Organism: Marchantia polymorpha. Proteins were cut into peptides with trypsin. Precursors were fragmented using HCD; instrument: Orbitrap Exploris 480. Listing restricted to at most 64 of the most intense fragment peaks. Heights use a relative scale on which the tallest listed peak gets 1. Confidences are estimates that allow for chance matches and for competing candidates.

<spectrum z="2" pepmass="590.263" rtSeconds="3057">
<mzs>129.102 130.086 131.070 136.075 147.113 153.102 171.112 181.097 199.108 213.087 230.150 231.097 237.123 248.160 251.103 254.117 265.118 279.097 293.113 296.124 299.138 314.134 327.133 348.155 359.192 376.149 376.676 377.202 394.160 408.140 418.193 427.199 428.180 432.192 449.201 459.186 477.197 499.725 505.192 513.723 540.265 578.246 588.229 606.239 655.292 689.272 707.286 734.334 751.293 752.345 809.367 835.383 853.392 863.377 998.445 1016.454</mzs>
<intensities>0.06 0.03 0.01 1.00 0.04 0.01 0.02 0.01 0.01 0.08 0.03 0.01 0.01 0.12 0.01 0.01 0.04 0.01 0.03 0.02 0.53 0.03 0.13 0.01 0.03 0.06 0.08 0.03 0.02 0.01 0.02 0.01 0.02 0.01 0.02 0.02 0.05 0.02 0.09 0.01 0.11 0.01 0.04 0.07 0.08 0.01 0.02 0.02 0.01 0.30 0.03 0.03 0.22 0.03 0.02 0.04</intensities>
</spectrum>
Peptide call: YYTPDYETK, probability 99%
Modified residues: none
Molecular formula: C55H74N10O19
Theoretical neutral mass: 1178.5132 Da
Share of listed intensity explained: 93%
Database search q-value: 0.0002
Taxon: Marchantia polymorpha
Termini: one end was not made by the enzyme
Order taken from the database: none
Fragment matches:
129.102,y1-H2O
130.086,y1-NH3
136.075,immonium Y
147.113,y1
171.112,TP-CO internal
181.097,TP-H2O internal
199.108,TP internal
213.087,PD internal
230.150,y2-H2O
231.097,ET internal
237.123,YT-CO internal
248.160,y2
251.103,DY-CO internal
265.118,YT internal
279.097,DY internal
293.113,YE internal
296.124,TPD-H2O internal
299.138,a2
314.134,TPD internal
327.133,b2
359.192,y3-H2O
376.149,PDY internal
376.676,y6++
377.202,y3
394.160,YET internal
408.140,DYE internal
418.193,y7-H2O++
427.199,y7++
428.180,b3
477.197,YTPD internal
499.725,y8-H2O++
505.192,PDYE internal
540.265,y4
606.239,PDYET internal
655.292,y5
734.334,y6-H2O
752.345,y6
835.383,y7-H2O
853.392,y7
998.445,y8-H2O
1016.454,y8